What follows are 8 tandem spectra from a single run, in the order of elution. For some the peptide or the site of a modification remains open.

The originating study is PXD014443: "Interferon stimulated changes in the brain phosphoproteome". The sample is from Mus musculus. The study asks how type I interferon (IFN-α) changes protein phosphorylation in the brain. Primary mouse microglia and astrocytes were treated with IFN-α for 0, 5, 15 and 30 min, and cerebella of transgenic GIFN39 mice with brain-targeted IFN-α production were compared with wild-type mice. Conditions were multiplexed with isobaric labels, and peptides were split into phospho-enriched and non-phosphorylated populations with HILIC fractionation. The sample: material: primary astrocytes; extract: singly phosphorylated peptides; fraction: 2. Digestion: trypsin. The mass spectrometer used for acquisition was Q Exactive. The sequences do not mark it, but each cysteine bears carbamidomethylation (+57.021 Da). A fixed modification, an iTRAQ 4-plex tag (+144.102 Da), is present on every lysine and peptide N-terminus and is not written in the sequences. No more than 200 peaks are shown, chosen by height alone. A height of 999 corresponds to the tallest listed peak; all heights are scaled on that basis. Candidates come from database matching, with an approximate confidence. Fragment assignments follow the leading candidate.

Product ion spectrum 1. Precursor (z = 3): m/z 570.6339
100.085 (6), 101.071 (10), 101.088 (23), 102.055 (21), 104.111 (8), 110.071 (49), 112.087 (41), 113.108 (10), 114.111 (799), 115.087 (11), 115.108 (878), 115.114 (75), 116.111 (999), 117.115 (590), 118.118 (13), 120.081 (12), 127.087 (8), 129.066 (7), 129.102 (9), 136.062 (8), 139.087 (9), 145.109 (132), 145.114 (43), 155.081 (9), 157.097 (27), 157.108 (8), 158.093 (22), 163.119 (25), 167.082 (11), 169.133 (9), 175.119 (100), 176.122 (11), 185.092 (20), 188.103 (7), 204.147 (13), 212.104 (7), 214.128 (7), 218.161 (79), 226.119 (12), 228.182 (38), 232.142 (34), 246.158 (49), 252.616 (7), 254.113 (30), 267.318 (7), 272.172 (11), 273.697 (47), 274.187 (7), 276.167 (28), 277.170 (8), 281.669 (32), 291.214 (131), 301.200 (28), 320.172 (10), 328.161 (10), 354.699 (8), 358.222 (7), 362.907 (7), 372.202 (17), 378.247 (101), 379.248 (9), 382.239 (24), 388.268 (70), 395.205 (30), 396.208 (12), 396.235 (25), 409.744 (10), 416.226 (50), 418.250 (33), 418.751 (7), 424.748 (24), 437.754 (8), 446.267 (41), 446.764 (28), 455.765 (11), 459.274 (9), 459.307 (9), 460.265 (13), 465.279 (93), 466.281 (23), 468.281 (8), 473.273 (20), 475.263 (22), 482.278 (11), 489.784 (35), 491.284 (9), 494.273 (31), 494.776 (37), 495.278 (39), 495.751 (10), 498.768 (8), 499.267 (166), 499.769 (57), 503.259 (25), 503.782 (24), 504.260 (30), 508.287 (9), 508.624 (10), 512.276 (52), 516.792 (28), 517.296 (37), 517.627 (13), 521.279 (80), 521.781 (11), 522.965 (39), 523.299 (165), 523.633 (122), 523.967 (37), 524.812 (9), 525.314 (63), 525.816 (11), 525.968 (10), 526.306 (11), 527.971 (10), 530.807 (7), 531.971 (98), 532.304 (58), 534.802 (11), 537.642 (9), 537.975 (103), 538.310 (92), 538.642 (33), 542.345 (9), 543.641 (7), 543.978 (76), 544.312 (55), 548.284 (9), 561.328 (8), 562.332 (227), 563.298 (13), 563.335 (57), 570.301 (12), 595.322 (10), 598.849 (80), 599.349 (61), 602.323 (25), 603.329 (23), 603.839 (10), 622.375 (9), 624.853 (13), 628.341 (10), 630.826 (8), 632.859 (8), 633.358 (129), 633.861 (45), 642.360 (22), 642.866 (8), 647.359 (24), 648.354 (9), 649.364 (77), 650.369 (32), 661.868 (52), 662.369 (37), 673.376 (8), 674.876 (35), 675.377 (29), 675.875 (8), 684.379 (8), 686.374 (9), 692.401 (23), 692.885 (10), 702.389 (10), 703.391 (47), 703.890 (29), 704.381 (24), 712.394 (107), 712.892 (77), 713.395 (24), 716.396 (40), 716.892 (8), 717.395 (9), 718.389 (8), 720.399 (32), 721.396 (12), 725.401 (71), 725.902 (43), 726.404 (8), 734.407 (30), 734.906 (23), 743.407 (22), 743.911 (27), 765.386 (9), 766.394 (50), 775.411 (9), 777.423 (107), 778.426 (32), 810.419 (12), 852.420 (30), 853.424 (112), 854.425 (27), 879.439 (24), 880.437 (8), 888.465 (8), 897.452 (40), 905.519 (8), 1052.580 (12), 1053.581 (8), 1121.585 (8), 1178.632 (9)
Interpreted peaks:
reporter 116.111
reporter 115.108
reporter 114.111
reporter 117.115
y4 562.332
cleaved tag 145.109
y1 291.214
y10-H3PO4^2 633.358
y7 777.423
precursor-H3PO4^3 537.975
y2 378.247
y3 465.279
precursor-H3PO4^3 isotope 538.310
y9^2 598.849
a1 218.161
y5 649.364
reporter 115.114
y8^2 525.314
y9^2 isotope 599.349
y4 isotope 563.335
b3-H3PO4 416.226
b1 246.158
y10-H3PO4^2 isotope 633.861
precursor-H3PO4^3 2nd isotope 538.642
b5-H3PO4^2 418.250
y5 isotope 650.369
y4^2 281.669
y6 720.399
y7 isotope 778.426
y3 isotope 466.281
b4-H3PO4 563.298
reporter isotope 118.118
y6 isotope 721.396
Imm-F 120.081
b7-H3PO4^2 482.278
y8^2 isotope 525.816
y6-H2O 702.389
b6^2 495.751
y2 isotope 379.248
b5-H3PO4^2 isotope 418.751
y1-NH3 274.187
Candidates:
- TTS(+79.97)FKGASPSSK, probability 50%
- TT(+79.97)SFKGASPSSK, probability 45%
The peaks do not settle the modification site.

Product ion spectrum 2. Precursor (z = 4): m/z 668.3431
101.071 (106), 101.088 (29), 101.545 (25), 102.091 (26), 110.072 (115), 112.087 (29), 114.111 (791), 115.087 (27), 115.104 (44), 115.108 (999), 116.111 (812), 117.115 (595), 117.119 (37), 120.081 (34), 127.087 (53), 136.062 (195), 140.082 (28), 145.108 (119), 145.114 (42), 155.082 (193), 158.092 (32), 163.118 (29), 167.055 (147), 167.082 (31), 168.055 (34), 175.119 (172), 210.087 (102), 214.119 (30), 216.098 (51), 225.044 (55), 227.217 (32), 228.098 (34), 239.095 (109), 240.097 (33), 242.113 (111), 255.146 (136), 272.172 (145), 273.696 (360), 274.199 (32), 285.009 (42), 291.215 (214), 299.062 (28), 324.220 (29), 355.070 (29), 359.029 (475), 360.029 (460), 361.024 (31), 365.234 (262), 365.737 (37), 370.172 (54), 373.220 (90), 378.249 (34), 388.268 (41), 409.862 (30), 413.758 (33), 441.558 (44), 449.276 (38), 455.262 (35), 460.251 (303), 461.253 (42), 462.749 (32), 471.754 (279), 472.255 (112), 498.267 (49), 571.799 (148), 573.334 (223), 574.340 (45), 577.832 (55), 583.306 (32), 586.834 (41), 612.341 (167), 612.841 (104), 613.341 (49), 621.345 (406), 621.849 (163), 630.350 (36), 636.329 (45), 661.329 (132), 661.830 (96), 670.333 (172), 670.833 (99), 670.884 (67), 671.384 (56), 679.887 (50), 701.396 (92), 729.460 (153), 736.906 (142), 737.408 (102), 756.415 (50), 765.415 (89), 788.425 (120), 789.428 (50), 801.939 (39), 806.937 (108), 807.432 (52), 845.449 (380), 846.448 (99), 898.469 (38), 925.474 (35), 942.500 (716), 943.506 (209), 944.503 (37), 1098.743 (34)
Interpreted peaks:
reporter 115.108
reporter 116.111
reporter 114.111
y9 942.500
reporter 117.115
y8 845.449
y4 460.251
y9^2 471.754
b4-H3PO4^2 365.234
y5 573.334
y9 isotope 943.506
int. PG 155.082
b10-H2O^2 670.333
y1 175.119
b4-H3PO4 729.460
y2 272.172
b12-H3PO4^2 736.906
y2-NH3 255.146
y7 788.425
cleaved tag 145.108
y9^2 isotope 472.255
int. PGS 242.113
Imm-Q 101.071
b12-H3PO4^2 isotope 737.408
y8 isotope 846.448
b10-H2O^2 isotope 670.833
y6 701.396
y3 373.220
b13-H3PO4^2 765.415
int. NGTP 370.172
int. PG-CO 127.087
int. SQ 216.098
b11-H3PO4^2 679.887
y7 isotope 789.428
b6^2 498.267
y5 isotope 574.340
reporter 115.104
y4 isotope 461.253
b9-H3PO4^2 586.834
b6-H3PO4^2 449.276
y9 2nd isotope 944.503
reporter 117.119
b4-H3PO4^2 isotope 365.737
b10-H3PO4^2 630.350
y9-NH3 925.474
b5-H3PO4^2 413.758
b8-H2O^2 583.306
b5^2 462.749
y1-NH3 158.092
int. VN 214.119
Imm-R-NH3 112.087
Candidates:
- RSKS(+79.97)PASTSSVNGTPGSQLSTPR, probability 90%
- RS(+79.97)KSPASTSSVNGTPGSQLSTPR, probability 10%
The peaks do not settle the modification site.
Molecular formula: C101[13C]6H185N34[15N]2O41P
Calculated monoisotopic mass: 2669.3378 Da
Cleavages seen: 11 of 22

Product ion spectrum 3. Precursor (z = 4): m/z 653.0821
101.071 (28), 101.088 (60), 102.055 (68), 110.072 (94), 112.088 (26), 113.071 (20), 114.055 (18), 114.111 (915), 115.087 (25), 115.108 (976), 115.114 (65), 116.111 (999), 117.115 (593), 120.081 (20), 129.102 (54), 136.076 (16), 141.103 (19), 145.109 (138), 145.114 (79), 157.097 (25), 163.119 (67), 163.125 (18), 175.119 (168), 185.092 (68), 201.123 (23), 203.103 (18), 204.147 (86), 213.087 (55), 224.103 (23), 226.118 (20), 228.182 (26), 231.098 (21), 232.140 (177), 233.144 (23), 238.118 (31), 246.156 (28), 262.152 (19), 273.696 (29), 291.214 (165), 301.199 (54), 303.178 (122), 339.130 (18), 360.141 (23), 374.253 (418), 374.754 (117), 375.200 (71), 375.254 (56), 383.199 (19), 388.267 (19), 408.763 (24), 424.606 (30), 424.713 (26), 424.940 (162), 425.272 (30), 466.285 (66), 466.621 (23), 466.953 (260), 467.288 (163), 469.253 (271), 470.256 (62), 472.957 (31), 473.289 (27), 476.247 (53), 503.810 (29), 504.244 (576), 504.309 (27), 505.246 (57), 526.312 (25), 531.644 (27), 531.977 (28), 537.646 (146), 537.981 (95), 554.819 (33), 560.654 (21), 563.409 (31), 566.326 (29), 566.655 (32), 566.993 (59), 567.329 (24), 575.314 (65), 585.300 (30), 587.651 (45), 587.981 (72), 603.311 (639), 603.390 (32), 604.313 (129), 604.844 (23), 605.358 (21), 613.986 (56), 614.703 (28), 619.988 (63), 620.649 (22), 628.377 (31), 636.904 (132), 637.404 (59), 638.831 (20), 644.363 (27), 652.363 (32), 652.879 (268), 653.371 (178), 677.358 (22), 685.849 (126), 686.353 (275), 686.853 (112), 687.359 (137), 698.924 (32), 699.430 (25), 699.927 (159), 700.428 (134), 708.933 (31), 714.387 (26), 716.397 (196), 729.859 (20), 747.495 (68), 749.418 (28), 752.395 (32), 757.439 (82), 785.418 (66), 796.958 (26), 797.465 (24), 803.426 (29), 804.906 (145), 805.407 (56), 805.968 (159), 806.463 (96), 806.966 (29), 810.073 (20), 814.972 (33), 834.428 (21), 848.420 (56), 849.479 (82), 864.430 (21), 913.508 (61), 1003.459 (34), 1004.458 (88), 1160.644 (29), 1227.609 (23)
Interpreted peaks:
reporter 116.111
reporter 115.108
reporter 114.111
b4 603.311
reporter 117.115
b3 504.244
y4^2 374.253
b5 716.397
y1 291.214
cleaved tag 145.109
y8-H3PO4^2 636.904
b4 isotope 604.313
y4^2 isotope 374.754
b2 375.200
Imm-E 102.055
y4 747.495
b6-H3PO4 785.418
reporter 115.114
a4 575.314
y8-H3PO4^2 isotope 637.404
b3 isotope 505.246
y4^2 2nd isotope 375.254
b13^2 848.420
a3 476.247
y12-H3PO4^2 814.972
y10-H3PO4^2 708.933
y2 563.409
b4-H2O 585.300
y2-NH3^2 273.696
b1 246.156
y5-H3PO4^2 408.763
Candidates:
- TEEVLS(+79.97)PDGSPSKS(+79.97)PSKK, probability 75%
- TEEVLSPDGS(+79.97)PSKS(+79.97)PSKK, probability 20%
The peaks do not settle the modification site.

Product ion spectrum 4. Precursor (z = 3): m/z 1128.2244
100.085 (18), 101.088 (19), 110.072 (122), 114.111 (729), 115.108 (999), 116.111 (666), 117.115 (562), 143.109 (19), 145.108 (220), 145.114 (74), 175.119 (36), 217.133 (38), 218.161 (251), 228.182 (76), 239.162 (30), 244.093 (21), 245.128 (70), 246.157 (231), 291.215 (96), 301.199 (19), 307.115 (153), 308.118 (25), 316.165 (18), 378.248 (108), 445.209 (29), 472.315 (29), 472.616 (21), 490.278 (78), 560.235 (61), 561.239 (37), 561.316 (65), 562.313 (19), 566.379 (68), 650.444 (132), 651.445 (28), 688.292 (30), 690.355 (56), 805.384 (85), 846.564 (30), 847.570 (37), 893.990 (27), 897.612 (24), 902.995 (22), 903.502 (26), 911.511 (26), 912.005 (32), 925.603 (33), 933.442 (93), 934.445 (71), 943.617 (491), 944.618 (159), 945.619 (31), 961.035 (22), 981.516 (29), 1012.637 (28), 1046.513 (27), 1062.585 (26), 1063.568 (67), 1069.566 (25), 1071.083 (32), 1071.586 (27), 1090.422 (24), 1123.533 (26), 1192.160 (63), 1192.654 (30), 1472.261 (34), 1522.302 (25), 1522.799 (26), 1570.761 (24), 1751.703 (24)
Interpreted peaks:
reporter 115.108
reporter 114.111
reporter 116.111
reporter 117.115
y6 943.617
a1 218.161
b1 246.157
cleaved tag 145.108
y6 isotope 944.618
y3 650.444
Imm-H 110.072
y2 378.248
y1 291.215
b7 933.442
b6 805.384
b3 490.278
b7 isotope 934.445
int. PF 245.128
int. PPVK 566.379
b4 561.316
int. PFAED 560.235
b5 690.355
int. PF-CO 217.133
int. PFAED isotope 561.239
y6-H2O 925.603
y14-H3PO4^2 isotope 912.005
y6 2nd isotope 945.619
int. PFAEDQ 688.292
y5 846.564
int. PFAE 445.209
y6^2 472.315
y3 isotope 651.445
y7-H3PO4 1012.637
y14-H3PO4^2 911.511
y15-H3PO4^2 961.035
int. DQ 244.093
int. PFA 316.165
Candidates:
- TPFAEDQLHT(+79.97)VPERSPENS(+79.97)PPVKSK, probability 95%
Molecular formula: C134[13C]9H230N37[15N]3O50P2
Calculated monoisotopic mass: 3381.6373 Da
Cleavages seen: 11 of 24

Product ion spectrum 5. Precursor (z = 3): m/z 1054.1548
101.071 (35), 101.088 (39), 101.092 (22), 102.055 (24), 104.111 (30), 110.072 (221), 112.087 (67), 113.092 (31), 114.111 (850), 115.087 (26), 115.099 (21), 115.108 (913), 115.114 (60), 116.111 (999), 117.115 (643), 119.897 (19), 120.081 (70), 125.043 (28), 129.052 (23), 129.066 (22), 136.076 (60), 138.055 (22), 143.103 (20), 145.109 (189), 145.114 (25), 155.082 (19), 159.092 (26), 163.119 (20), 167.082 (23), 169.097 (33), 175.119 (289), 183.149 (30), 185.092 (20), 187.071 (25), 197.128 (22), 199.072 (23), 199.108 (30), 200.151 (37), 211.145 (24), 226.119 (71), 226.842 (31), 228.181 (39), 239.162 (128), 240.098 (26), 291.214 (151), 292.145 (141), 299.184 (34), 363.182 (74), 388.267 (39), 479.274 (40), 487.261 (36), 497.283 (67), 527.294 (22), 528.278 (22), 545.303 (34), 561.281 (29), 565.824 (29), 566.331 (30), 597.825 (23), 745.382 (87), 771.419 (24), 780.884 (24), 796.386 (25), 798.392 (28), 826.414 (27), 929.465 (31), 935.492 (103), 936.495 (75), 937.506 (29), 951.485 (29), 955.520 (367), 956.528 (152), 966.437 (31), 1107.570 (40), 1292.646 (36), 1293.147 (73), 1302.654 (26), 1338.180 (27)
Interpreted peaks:
reporter 116.111
reporter 115.108
reporter 114.111
reporter 117.115
y8 955.520
y1 175.119
cleaved tag 145.109
y8 isotope 956.528
b1 292.145
y6 745.382
b2 363.182
Imm-R-NH3 112.087
b4-CH4SO 497.283
reporter 115.114
Imm-Q 101.071
b2-CH4SO 299.184
y4 545.303
b4 561.281
Imm-E 102.055
b6 771.419
b10-H3PO4^2 597.825
y4-H2O 527.294
y4-NH3 528.278
Candidates:
- M(+15.99)APTPIPTRS(+79.97)PSDSSTAST(+79.97)PIAEQIER, probability 35%
- M(+15.99)APTPIPTRS(+79.97)PSDSSTAS(+79.97)TPIAEQIER, probability 10%
- M(+15.99)APTPIPTRS(+79.97)PSDSS(+79.97)TASTPIAEQIER, probability 5%
- M(+15.99)APTPIPT(+79.97)RSPSDSSTAST(+79.97)PIAEQIER, probability 5%
- anything else, probability 45%
The peaks do not settle the modification site.

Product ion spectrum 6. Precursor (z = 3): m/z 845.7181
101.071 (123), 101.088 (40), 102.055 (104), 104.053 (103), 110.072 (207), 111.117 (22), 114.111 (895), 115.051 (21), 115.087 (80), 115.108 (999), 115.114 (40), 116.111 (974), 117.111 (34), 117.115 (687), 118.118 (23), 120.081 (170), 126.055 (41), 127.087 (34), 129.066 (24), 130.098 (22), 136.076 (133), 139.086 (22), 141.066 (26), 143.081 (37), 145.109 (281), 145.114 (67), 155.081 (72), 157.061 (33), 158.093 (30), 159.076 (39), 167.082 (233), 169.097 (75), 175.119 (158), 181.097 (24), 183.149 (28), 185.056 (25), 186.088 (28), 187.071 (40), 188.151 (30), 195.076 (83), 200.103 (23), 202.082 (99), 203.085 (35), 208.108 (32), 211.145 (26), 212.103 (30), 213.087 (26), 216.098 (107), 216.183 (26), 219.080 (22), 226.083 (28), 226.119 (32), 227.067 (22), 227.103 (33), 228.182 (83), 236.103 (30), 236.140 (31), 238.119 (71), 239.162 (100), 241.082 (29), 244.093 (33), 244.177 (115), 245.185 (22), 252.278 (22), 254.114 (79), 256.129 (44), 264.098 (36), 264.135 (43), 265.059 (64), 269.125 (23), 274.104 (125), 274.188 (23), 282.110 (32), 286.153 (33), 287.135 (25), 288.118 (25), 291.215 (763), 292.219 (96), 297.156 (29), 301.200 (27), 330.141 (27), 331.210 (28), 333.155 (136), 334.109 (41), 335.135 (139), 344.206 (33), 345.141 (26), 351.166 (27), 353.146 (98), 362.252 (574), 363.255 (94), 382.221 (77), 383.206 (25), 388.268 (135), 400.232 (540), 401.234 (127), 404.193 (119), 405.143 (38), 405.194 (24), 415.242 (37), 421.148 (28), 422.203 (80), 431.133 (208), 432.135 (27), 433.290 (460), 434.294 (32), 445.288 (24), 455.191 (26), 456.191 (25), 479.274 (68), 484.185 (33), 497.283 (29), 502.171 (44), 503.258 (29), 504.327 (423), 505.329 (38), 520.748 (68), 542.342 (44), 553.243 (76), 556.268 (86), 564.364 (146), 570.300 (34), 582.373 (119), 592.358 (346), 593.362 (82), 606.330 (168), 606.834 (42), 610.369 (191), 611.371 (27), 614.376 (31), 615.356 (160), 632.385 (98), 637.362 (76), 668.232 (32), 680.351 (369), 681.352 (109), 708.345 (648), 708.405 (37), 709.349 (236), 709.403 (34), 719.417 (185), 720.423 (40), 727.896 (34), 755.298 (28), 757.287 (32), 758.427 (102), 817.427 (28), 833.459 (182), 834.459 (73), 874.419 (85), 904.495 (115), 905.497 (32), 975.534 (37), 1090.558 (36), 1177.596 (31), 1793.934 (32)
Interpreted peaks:
reporter 115.108
reporter 116.111
reporter 114.111
y1 291.215
reporter 117.115
b5 708.345
y2 362.252
b3-H3PO4 400.232
y3 433.290
y4 504.327
a5 680.351
cleaved tag 145.109
b5 isotope 709.349
b5-H3PO4 610.369
y6 719.417
y7 833.459
y5-NH3 615.356
b3-H3PO4 isotope 401.234
int. SDA 274.104
Imm-Q 101.071
y8 904.495
b1 244.177
a5 isotope 681.352
int. SQ 216.098
Imm-M 104.053
int. NS 202.082
y5 632.385
y1 isotope 292.219
y2 isotope 363.255
b7-H3PO4 874.419
int. AA-CO 115.087
y7 isotope 834.459
int. PSA-H2O 238.119
int. S(+79.97)P 265.059
int. PSA 256.129
int. MSD 334.109
int. DA 187.071
y6 isotope 720.423
reporter 115.114
int. SA 159.076
y4 isotope 505.329
int. AMSD 405.143
int. AA 143.081
y9 975.534
y10 1090.558
int. AM 203.085
reporter 117.111
y8 isotope 905.497
y3 isotope 434.294
y11 1177.596
int. AN-CO 158.093
b4-H3PO4 497.283
int. AN 186.088
b2 331.210
int. PL-CO 183.149
b5-H3PO4 isotope 611.371
int. NSQ 330.141
int. SA-H2O 141.066
int. PL 211.145
a1 216.183
int. SDAA 345.141
int. SQA 287.135
y1-NH3 274.188
reporter isotope 118.118
int. SQA-H2O 269.125
int. QA 200.103
int. MS 219.080
Candidates:
- VSS(+79.97)PLPS(+79.97)PSAMSDAANSQAAAK, probability 95%
Molecular formula: C94[13C]6H169N27[15N]2O41P2S
Calculated monoisotopic mass: 2534.1369 Da
Cleavages seen: 14 of 21

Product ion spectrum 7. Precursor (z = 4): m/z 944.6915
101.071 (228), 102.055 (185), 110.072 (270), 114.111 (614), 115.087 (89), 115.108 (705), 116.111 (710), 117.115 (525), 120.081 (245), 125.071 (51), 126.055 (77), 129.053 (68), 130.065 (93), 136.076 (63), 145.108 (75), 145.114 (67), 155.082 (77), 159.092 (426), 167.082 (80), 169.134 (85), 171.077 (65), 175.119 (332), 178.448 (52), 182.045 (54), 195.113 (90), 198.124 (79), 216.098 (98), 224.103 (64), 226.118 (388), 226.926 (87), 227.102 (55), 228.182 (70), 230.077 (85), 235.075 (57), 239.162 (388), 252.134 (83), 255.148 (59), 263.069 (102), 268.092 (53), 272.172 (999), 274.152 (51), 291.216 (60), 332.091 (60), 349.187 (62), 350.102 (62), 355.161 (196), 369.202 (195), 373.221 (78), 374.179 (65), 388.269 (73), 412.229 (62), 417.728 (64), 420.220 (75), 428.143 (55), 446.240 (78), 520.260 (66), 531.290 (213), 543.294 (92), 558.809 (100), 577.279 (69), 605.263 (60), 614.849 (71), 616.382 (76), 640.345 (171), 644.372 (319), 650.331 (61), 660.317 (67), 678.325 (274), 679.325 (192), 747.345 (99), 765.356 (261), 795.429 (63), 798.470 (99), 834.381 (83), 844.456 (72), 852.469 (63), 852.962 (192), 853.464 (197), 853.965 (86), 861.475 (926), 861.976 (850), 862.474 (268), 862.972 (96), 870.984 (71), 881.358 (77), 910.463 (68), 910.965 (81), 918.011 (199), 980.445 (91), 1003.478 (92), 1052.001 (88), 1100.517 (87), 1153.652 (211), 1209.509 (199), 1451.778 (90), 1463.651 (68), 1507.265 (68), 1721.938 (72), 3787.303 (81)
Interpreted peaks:
y2 272.172
y14-H3PO4^2 861.475
y14-H3PO4^2 isotope 861.976
reporter 116.111
reporter 115.108
reporter 114.111
reporter 117.115
Imm-W 159.092
int. PQ 226.118
y1 175.119
b5 678.325
y14-H3PO4^2 2nd isotope 862.474
b6 765.356
Imm-Q 101.071
y9-H3PO4 1153.652
y15-H3PO4^2 918.011
b10 1209.509
int. PQE 355.161
b5 isotope 679.325
Imm-E 102.055
int. DM(+15.99) 263.069
b6-H2O 747.345
y6-H3PO4 798.470
int. SQ 216.098
y14-H3PO4^2 3rd isotope 862.972
b8 980.445
int. ND 230.077
b7-H2O 834.381
y14^2 isotope 910.965
int. PQ-CO 198.124
b2 373.221
cleaved tag 145.108
y14-H3PO4 1721.938
b4 577.279
y14^2 910.463
b5-H2O 660.317
b3 520.260
y4-H3PO4 412.229
int. DM(+15.99)S 350.102
a5 650.331
int. DM(+15.99)S-H2O 332.091
y2-NH3 255.148
int. M(+15.99)S 235.075
Candidates:
- VEM(+15.99)GTSSQNDVDM(+15.99)SWIPQETLNQINKAS(+79.97)PR, probability 90%
Molecular formula: C149[13C]6H252N43[15N]2O58PS2
Calculated monoisotopic mass: 3774.7474 Da
Cleavages seen: 10 of 29

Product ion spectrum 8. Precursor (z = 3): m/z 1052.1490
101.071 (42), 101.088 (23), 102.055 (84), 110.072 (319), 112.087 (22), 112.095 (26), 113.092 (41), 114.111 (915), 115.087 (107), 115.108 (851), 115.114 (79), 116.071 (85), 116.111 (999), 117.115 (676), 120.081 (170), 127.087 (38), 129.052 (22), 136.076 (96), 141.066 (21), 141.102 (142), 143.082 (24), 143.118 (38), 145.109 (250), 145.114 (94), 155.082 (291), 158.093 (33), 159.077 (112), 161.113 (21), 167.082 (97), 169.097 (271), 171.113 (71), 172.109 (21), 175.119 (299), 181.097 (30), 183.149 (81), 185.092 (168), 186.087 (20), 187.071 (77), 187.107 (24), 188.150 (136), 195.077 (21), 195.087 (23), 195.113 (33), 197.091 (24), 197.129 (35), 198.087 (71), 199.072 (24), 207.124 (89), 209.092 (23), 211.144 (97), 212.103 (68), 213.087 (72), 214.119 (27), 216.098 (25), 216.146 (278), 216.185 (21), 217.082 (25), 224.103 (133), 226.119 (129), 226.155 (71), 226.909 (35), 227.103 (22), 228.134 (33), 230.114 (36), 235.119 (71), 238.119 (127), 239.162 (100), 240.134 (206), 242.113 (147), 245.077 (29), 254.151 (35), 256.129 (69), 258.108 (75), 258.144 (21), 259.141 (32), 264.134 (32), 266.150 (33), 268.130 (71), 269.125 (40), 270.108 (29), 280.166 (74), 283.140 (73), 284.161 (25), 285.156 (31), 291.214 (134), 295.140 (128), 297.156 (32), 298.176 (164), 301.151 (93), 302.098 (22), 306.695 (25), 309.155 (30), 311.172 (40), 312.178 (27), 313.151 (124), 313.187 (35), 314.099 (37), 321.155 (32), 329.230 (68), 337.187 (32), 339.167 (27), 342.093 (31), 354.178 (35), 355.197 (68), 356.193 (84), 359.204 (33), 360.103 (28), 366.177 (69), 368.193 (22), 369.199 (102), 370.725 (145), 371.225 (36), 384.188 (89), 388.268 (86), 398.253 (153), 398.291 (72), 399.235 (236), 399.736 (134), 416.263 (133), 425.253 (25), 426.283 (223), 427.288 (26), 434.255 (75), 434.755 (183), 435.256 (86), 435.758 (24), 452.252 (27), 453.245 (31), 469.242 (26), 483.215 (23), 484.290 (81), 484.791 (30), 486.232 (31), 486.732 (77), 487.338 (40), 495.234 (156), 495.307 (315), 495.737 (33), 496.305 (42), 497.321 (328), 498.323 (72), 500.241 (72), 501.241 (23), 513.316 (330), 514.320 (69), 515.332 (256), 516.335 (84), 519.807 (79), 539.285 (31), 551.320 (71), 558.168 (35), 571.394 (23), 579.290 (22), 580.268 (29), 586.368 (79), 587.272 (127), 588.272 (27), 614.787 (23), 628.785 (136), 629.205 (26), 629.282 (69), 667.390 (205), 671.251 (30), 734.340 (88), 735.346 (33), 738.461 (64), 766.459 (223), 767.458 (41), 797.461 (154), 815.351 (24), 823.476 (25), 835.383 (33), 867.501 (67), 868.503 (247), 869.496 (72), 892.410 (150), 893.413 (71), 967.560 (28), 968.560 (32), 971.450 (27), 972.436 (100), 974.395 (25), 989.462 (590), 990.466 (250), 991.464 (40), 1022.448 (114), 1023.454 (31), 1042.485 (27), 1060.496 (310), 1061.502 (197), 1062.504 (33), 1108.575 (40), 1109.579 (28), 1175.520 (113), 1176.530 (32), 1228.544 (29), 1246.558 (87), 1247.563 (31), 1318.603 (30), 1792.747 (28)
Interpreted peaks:
reporter 116.111
reporter 114.111
reporter 115.108
reporter 117.115
y9 989.462
b4 513.316
Imm-H 110.072
b4-H2O 495.307
y10 1060.496
y1 175.119
b1 216.146
y9 isotope 990.466
cleaved tag 145.109
b7 766.459
b3 426.283
int. GVT-H2O 240.134
b6 667.390
y10 isotope 1061.502
Imm-F 120.081
int. PLS 298.176
y9^2 495.234
y8 892.410
y4-NH3^2 242.113
a1 188.150
int. APG 226.119
int. PGT-H2O 238.119
y5 587.272
y11 1175.520
y3 369.199
y9-NH3 972.436
y6 734.340
y12 1246.558
Imm-E 102.055
reporter 115.114
int. DAA 258.108
int. PLS-H2O 280.166
y4 500.241
a3 398.291
int. PLSPGV 551.320
y8 isotope 893.413
int. PGT 256.129
b4 isotope 514.320
int. LSPG 355.197
b8 867.501
a7 738.461
b4-H2O isotope 496.305
b7 isotope 767.458
y9 2nd isotope 991.464
int. PGV 254.151
y6 isotope 735.346
y9^2 isotope 495.737
y1-NH3 158.093
y10 2nd isotope 1062.504
y7 835.383
y11 isotope 1176.530
int. DDE-H2O 342.093
y9-H2O^2 486.232
y12 isotope 1247.563
y12-H2O 1228.544
int. DDE 360.103
y10-H2O 1042.485
int. PLSPG 452.252
y9-H2O 971.450
y5 isotope 588.272
b3 isotope 427.288
y4-NH3 483.215
y4 isotope 501.241
Imm-R-NH3 112.087
int. GVT 258.144
Candidates:
- APLSPGVTT(+79.97)TLTDDEDAADAPGTFSMGHR, probability 65%
- APLSPGVTTT(+79.97)LTDDEDAADAPGTFSMGHR, probability 25%
- APLSPGVTTTLT(+79.97)DDEDAADAPGTFSMGHR, probability 5%
The peaks do not settle the modification site.